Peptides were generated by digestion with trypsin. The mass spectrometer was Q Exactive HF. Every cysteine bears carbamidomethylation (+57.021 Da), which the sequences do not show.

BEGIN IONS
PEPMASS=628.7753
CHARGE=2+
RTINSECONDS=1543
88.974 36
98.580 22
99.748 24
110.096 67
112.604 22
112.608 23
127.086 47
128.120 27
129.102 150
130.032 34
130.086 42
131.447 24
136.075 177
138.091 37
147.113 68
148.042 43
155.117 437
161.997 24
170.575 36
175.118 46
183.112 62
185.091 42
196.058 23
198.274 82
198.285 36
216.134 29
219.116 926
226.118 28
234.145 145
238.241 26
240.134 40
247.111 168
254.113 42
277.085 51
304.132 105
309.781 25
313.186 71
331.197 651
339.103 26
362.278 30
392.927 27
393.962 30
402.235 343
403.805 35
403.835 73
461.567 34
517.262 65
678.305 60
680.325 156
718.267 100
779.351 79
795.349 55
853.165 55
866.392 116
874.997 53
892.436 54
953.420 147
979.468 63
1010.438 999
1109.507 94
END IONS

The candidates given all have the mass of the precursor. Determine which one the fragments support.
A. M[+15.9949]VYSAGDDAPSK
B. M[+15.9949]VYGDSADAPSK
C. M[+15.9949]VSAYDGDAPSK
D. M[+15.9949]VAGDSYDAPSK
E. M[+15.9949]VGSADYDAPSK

Pick E, M[+15.9949]VGSADYDAPSK.

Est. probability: 99%
Fragment matches: {"y1": 147.113, "y2": 234.145, "y3": 331.197, "y4": 402.235, "y5": 517.262, "y6": 680.325, "y7": 795.349, "y8": 866.392, "y9": 953.420, "y10": 1010.438, "y11": 1109.507, "b2": 247.111, "b3": 304.132, "y1-18": 129.102, "y1-17": 130.086, "y2-18": 216.134, "y3-18": 313.186, "b2-64": 183.112, "b3-64": 240.134, "a2": 219.116, "int(PS)": 185.091, "Imm-Y": 136.075}
Further peaks fit a co-eluting peptide: M[+15.9949]ESLTSSAEER [z=2] - y1 175.118, b2 277.085, y6 678.305, y7 779.351, y8 892.436, y9 979.468